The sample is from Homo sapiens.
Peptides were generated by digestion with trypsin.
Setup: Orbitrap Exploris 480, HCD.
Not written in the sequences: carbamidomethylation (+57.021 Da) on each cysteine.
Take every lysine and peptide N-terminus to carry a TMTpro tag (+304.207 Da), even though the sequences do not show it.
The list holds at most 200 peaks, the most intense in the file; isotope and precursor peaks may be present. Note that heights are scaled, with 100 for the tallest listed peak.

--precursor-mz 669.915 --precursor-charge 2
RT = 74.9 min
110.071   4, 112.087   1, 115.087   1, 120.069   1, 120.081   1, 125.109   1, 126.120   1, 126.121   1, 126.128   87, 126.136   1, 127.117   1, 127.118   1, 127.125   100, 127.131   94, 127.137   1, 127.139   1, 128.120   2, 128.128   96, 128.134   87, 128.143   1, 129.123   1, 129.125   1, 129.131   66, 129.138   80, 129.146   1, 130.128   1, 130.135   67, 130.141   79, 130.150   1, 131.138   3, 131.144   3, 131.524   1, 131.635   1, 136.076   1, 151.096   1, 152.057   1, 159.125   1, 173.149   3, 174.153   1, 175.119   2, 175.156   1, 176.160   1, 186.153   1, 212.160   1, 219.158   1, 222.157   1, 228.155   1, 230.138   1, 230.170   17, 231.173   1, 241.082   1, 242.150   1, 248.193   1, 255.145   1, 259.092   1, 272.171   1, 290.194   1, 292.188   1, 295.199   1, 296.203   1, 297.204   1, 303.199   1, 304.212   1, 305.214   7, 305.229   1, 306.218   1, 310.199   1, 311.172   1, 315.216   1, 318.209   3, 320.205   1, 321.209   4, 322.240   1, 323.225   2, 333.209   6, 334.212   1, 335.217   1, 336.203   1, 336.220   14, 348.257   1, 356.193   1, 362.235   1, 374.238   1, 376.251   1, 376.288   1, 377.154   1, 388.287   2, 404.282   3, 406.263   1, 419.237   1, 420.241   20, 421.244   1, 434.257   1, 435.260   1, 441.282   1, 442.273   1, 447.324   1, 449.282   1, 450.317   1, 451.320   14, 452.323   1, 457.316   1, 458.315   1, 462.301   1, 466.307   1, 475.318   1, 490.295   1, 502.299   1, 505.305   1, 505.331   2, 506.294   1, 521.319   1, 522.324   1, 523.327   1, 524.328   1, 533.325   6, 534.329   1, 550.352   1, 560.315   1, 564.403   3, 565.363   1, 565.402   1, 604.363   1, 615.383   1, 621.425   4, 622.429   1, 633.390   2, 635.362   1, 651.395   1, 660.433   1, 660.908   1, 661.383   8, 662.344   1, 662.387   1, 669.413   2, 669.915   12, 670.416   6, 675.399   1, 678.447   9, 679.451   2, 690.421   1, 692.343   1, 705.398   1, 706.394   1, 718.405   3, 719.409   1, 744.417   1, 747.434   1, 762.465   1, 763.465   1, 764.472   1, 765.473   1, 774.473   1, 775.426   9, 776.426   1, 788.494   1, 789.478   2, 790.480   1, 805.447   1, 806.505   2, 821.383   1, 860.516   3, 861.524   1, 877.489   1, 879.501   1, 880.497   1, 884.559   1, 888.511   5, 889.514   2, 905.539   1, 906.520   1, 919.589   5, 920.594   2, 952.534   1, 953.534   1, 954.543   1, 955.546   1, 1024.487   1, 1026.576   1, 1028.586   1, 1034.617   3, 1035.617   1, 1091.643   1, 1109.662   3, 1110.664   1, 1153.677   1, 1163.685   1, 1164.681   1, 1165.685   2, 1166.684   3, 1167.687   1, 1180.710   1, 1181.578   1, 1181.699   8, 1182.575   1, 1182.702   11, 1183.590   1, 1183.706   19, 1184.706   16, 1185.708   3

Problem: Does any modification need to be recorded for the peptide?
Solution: No reportable modification.

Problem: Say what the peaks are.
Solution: 451.320 [y1] | 564.403 [y2] | 621.425 [y3] | 678.447 [y4] | 806.505 [y5] | 919.589 [y6] | 420.241 [b1] | 533.325 [b2] | 661.383 [b3] | 718.405 [b4] | 775.426 [b5] | 888.511 [b6] | 660.433 [y4-H2O] | 789.478 [y5-NH3] | 505.331 [a2] | 633.390 [a3] | 747.434 [a5] | 860.516 [a6] | 660.908 [prec-H2O++] | 669.915 [prec++] | 356.193 [internal LQGG] | 305.214 [whole tag] | 126.120 [tag reporter] | 126.121 [tag reporter] | 126.128 [tag reporter] | 126.136 [tag reporter] | 127.118 [tag reporter] | 127.125 [tag reporter] | 127.131 [tag reporter] | 127.137 [tag reporter] | 127.139 [tag reporter] | 128.128 [tag reporter] | 128.134 [tag reporter] | 128.143 [tag reporter] | 129.125 [tag reporter] | 129.131 [tag reporter] | 129.138 [tag reporter] | 130.128 [tag reporter] | 130.135 [tag reporter] | 130.141 [tag reporter] | 131.138 [tag reporter] | 131.144 [tag reporter] | 306.218 [whole tag 13C] | 421.244 [b1 13C] | 452.323 [y1 13C] | 534.329 [b2 13C] | 565.402 [y2 13C] | 622.429 [y3 13C] | 662.387 [b3 13C] | 670.416 [prec++ 13C] | 679.451 [y4 13C] | 719.409 [b4 13C] | 776.426 [b5 13C] | 790.480 [y5-NH3 13C] | 861.524 [a6 13C] | 889.514 [b6 13C] | 920.594 [y6 13C]

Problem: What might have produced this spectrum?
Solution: DLQGGIK
Match confidence: confident